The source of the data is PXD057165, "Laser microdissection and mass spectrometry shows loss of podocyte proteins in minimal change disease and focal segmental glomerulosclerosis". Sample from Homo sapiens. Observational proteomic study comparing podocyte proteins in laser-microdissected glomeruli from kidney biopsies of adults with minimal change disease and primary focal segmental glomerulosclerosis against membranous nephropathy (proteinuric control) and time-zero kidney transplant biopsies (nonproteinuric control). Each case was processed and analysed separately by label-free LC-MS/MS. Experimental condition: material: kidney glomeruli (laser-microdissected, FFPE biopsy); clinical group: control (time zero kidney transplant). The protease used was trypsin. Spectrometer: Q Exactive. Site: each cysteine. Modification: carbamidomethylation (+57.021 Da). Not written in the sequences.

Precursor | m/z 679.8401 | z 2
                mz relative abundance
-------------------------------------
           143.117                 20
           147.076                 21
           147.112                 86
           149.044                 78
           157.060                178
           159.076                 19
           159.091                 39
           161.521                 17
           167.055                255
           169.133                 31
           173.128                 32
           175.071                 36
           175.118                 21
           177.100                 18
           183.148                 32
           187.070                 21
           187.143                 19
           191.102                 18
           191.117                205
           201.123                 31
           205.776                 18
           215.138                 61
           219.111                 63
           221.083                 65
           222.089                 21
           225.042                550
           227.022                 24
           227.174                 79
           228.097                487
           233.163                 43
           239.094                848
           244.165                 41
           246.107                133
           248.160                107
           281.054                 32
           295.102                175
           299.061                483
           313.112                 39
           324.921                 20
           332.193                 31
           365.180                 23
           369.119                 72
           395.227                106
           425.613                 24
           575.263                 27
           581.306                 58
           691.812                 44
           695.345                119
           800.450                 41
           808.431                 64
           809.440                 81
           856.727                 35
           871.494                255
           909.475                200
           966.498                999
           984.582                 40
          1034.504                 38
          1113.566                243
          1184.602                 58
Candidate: SSAFGTLNWFTK, probability 0.99
Modifications: none
Chemical formula: C64H91N15O18
Theoretical neutral mass: 1357.6667 Da
Source protein: Anoctamin-6 (ANO6, Q4KMQ2)
Observed mass: 1357.666 Da
Stretches of unproven order: none
Peak identities:
a2	147.076
y1	147.112
b2-H2O	157.060
internal SA	159.076
imm W	159.091
b2	175.071
internal TL-CO	187.143
internal AF-CO	191.117
internal TL	215.138
internal AF	219.111
b3-H2O	228.097
b3	246.107
y2	248.160
y3	395.227
y4	581.306
y5	695.345
y6	808.431
y7	909.475
y8	966.498
y9	1113.566
y10	1184.602